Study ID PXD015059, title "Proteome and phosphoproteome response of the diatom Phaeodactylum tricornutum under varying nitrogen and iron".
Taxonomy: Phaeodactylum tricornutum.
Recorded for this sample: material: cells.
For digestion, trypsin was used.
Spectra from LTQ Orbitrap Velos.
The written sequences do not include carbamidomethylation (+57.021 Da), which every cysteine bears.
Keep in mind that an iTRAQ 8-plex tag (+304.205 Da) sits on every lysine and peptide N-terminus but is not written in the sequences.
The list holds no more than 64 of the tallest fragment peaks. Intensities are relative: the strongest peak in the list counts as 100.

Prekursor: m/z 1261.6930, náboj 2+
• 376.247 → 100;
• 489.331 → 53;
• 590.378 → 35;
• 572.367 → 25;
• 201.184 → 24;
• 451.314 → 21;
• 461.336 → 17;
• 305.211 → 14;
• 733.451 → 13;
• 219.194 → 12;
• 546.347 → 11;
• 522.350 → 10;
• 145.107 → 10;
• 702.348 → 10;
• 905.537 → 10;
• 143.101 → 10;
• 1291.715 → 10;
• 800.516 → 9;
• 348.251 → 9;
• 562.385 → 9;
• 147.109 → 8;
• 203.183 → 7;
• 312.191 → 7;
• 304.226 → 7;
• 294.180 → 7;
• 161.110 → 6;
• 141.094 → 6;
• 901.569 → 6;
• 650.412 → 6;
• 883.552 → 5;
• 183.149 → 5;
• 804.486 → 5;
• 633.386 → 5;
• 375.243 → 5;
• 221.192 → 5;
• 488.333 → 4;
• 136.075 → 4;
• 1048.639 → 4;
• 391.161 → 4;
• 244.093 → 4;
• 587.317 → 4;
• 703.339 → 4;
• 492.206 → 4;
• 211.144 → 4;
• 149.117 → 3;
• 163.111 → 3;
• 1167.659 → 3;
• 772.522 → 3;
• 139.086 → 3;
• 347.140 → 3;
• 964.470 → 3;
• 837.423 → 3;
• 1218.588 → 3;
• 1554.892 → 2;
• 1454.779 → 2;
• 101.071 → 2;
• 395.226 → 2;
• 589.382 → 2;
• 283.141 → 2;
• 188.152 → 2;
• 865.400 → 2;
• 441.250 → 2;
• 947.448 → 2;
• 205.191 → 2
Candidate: ALTPLTFQDYVTAM[+15.9949]QAK
Posterior probability: 0.99
Formula: C100[13C]14H184N26[15N]2O33S
Precursor mass error: +0.1 ppm
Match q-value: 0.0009
From protein: Uncharacterized protein (PTTT1_LOCUS16749, A0A8J9STN8)
Residues: 43-59
Taxon: Phaeodactylum tricornutum
Measured neutral mass: 2521.371 Da
Order not shown by the fragments: P4-L5, Q8-D9, V11-M14
Peak annotations: 451.314 -> y1, 522.350 -> y2, 650.412 -> y3, 376.247 -> b1, 489.331 -> b2, 590.378 -> b3, 800.516 -> b5, 901.569 -> b6, 1048.639 -> b7, 1291.715 -> b9, 1454.779 -> b10, 633.386 -> y3-NH3, 733.451 -> y4-CH4SO, 804.486 -> y5-CH4SO, 905.537 -> y6-CH4SO, 1167.659 -> y8-CH4SO, 572.367 -> b3-H2O, 883.552 -> b6-H2O, 348.251 -> a1, 461.336 -> a2, 562.385 -> a3, 772.522 -> a5, 183.149 -> int. PL-CO, 211.144 -> int. PL, 244.093 -> int. QD, 294.180 -> int. LTP-H2O, 312.191 -> int. LTP, 347.140 -> int. AM[+15.9949]Q, 391.161 -> int. FQD, 492.206 -> int. TFQD, 587.317 -> int. PLTFQ, 702.348 -> int. PLTFQD, 101.071 -> Q immonium, 136.075 -> Y immonium, 305.211 -> tag ion